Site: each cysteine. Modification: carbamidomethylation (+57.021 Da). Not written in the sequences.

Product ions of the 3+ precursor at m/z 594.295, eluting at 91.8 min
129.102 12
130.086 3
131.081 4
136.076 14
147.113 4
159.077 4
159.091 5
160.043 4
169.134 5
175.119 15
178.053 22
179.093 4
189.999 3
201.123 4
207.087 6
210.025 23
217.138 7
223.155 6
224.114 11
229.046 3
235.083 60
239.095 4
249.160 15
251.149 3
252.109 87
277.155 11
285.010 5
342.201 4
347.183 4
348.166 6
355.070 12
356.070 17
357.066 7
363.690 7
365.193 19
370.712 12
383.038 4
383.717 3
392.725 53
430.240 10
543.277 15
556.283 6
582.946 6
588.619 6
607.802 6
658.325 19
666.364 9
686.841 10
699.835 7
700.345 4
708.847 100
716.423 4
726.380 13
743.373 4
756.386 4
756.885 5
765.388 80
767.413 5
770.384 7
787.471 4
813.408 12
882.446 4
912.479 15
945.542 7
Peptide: NHITTEWDTPRPSAR, secure, 99%
Modified residues: none | Elemental formula: C76H117N25O25 | Explained intensity: 66% | Cleavages seen: 10 of 14 | Measured neutral mass: 1779.863 Da
Assignments:
y12 2+	708.847
b2	252.109
y13 2+	765.388
b2-NH3	235.083
y7 2+	392.725
b3	365.193
y11 2+	658.325
y9 2+	543.277
y1	175.119
a2	224.114
y4	430.240
y6-NH3	666.364
y12-H2O 2+	699.835
prec-NH3 3+	588.619
int HI-CO	223.155
y10 2+	607.802
y14 3+	556.283
b3-NH3	348.166
y7-NH3	767.413
y13-H2O 2+ M+1	756.885
imm. W	159.091
y13-H2O 2+	756.386
y8-NH3	882.446
y6 2+	342.201
int SA	159.077
b3-H2O	347.183
int SA-CO	131.081
y7-H2O 2+	383.717
int HI	251.149

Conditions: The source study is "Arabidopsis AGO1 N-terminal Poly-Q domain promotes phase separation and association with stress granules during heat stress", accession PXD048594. This one is from Arabidopsis thaliana. Conditions of this sample: material: seedlings, GFP immunoprecipitate. Proteolysis: trypsin. Instrument of acquisition: Q Exactive Plus.